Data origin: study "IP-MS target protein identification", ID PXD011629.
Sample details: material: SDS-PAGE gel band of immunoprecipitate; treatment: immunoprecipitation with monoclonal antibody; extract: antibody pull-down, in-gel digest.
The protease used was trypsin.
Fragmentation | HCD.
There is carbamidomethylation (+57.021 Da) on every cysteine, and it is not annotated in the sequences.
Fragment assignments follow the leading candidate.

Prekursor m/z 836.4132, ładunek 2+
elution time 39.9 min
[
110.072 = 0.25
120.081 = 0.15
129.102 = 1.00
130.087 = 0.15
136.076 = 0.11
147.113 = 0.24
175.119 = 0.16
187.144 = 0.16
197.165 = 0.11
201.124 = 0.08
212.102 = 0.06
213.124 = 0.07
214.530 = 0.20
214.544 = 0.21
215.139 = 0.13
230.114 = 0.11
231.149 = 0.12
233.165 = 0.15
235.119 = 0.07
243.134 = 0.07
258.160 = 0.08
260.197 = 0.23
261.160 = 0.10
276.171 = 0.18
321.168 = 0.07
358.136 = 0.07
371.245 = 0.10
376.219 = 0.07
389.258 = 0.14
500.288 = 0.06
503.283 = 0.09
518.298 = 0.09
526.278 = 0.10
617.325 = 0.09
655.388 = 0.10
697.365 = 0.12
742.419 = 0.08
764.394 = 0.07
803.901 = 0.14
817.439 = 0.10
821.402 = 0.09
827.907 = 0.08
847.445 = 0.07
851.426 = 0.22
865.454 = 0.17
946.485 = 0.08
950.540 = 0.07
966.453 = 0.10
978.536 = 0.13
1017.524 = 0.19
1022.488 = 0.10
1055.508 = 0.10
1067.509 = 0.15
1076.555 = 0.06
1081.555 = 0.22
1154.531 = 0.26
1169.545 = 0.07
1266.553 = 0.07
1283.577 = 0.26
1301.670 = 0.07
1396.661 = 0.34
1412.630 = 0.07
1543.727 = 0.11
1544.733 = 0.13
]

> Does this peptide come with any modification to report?
No, nothing to report.

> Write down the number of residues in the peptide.
Peptide length = 14 residues.

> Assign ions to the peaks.
129.102 → y(1)-H2O
1396.661 → y(12)
1154.531 → y(10)
147.113 → y(1)
260.197 → y(2)
851.426 → y(7)
276.171 → b(2)
120.081 → immonium F
1067.509 → y(9)
233.165 → internal FL-CO
130.087 → y(1)-NH3
389.258 → b(3)
1544.733 → y(13) iso1
215.139 → internal LE-CO
1543.727 → y(13)
261.160 → internal FL
1055.508 → b(9)
371.245 → b(3)-H2O
966.453 → y(8)
617.325 → y(5)
503.283 → y(4)
821.402 → b(7)
518.298 → b(4)
827.907 → p-NH3++
258.160 → b(2)-H2O
1169.545 → b(10)
764.394 → y(6)
1412.630 → b(12)
358.136 → internal NNE
243.134 → internal LE
1266.553 → b(11)-NH3
500.288 → b(4)-H2O

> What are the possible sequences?
1. KFLESTDSFNNELK (prob. 99%)